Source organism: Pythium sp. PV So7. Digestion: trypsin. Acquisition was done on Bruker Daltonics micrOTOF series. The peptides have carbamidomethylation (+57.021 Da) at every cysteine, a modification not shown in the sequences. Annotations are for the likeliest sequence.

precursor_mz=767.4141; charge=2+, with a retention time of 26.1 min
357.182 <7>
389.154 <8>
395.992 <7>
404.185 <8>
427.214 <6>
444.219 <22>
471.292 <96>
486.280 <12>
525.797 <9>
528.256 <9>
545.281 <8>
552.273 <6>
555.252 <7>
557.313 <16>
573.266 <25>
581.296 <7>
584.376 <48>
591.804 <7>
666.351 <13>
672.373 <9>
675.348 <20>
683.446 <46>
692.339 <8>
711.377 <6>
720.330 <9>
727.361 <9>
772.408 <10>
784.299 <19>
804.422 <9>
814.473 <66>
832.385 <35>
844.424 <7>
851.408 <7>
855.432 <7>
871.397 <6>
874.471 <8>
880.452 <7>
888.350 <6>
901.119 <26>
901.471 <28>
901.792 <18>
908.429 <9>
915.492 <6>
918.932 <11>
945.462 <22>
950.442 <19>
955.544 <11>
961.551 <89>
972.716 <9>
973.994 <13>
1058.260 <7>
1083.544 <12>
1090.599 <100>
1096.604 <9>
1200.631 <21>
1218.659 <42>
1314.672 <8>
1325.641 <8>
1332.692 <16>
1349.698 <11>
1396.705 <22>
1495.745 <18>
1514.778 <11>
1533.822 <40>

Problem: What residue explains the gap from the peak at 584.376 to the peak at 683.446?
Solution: A gap of 99.070 fits valine (V), residue mass 99.068.

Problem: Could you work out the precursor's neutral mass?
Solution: By the relation M = (m/z − 1.00728) × 2, M is 1532.814 Da.

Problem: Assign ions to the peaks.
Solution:
* 444.219 = b4+
* 471.292 = y5+
* 555.252 = b5-H2O+
* 573.266 = b5+
* 584.376 = y6+
* 666.351 = y12-H2O++
* 675.348 = y12++
* 683.446 = y7+
* 692.339 = a6+
* 720.330 = b6+
* 814.473 = y8+
* 950.442 = b8+
* 961.551 = y9+
* 1090.599 = y10+
* 1200.631 = y11-H2O+
* 1218.659 = y11+
* 1332.692 = y12-NH3+
* 1349.698 = y12+
* 1533.822 = precursor+

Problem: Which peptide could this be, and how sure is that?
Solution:
1) LAMQEFMVLPVGAK (99%)

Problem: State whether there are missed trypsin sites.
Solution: Zero missed sites.

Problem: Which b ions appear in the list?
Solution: b4, b5, b6 and b8.

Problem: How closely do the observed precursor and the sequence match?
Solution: The calculated m/z is 767.4120, so the error is +2.7 ppm.

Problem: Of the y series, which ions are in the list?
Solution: y5, y6, y7, y8, y9, y10, y11 and y12.